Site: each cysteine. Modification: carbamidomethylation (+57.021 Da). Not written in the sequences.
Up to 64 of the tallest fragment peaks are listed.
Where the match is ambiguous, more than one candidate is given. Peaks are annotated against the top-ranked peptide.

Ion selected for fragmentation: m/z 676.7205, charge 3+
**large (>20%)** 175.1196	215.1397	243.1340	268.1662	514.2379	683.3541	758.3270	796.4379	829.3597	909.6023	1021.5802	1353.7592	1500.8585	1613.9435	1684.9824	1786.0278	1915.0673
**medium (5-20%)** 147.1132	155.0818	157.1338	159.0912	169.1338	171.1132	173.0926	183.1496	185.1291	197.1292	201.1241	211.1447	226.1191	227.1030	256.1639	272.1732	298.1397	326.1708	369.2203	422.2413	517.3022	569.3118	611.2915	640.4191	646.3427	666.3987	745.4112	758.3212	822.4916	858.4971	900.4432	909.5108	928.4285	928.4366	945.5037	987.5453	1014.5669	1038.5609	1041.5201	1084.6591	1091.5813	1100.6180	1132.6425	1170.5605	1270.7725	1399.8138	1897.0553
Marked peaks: 1786.0278 is y16, 1500.8585 is y13, 909.6023 is y8, 1613.9435 is y14, 1684.9824 is y15, 215.1397 is a2, 1915.0673 is y17, 243.1340 is b2, 175.1196 is y1, 1399.8138 is y12, 1897.0553 is y17-H2O, 1270.7725 is y11, 155.0818 is int TA-H2O, 185.1291 is int AI, 326.1708 is b3-H2O, 256.1639 is int AAI, 157.1338 is int AI-CO, 173.0926 is int TA, 640.4191 is y6
Best match: IETAITEVFDLRPAAIIR
Reliability: 99%
PTMs: none
Chemical formula: C92H154N24O27
Precursor error: -0.9 ppm
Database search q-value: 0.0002
Protein match: S-adenosylmethionine synthase (metK, A0ABY3ZBU8)
Position in protein: 343-360
Species: Streptomyces rimosus
Precursor neutral mass: 2027.140 Da

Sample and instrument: Sample source (organism): Streptomyces rimosus subsp. rimosus. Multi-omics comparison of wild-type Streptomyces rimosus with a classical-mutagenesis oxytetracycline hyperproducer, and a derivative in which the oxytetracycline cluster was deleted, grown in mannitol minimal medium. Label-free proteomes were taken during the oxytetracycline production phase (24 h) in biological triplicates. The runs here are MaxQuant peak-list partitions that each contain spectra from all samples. Experimental condition: material: cells. Enzymatic digestion was performed using trypsin. The mass spectrometer was Q Exactive HF. Where isotope peaks gave a fragment's charge, it was converted to its singly charged m/z.